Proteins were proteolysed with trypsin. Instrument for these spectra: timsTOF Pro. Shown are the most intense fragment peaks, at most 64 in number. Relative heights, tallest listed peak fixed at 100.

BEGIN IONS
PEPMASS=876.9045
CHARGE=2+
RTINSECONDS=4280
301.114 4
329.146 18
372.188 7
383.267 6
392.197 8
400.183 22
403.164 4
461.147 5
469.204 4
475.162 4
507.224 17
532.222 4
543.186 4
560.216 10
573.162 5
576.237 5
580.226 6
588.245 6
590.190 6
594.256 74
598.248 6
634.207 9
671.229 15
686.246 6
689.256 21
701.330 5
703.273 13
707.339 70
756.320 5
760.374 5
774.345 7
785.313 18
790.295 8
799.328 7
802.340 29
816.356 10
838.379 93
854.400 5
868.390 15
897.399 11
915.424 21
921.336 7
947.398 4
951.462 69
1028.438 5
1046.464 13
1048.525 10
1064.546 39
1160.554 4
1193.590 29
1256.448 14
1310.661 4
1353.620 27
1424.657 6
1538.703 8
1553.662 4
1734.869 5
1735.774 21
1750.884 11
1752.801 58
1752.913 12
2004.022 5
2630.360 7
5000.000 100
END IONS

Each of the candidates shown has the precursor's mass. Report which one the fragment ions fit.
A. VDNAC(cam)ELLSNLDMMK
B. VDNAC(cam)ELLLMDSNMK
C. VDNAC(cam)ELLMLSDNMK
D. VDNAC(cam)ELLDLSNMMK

Choice C (VDNAC(cam)ELLMLSDNMK). Ion matches (b and y): 13 for A, 15 for B, 18 for C and 13 for D.

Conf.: firm, 99%
Interpreted peaks: 301.114 is int. DNA; 329.146 is b3; 372.188 is a4; 392.197 is y3; 400.183 is b4; 403.164 is int. C(cam)EL; 461.147 is int. DNAC(cam); 475.162 is int. NAC(cam)E; 507.224 is y4; 532.222 is a5; 543.186 is b5-NH3; 560.216 is b5; 594.256 is y5; 689.256 is b6; 707.339 is y6; 774.345 is a7; 785.313 is b7-NH3; 802.340 is b7; 838.379 is y7; 868.390 is prec-NH3²⁺; 915.424 is b8; 951.462 is y8; 1046.464 is b9; 1064.546 is y9; 1193.590 is y10; 1353.620 is y11; 1424.657 is y12; 1538.703 is y13; 1752.801 is prec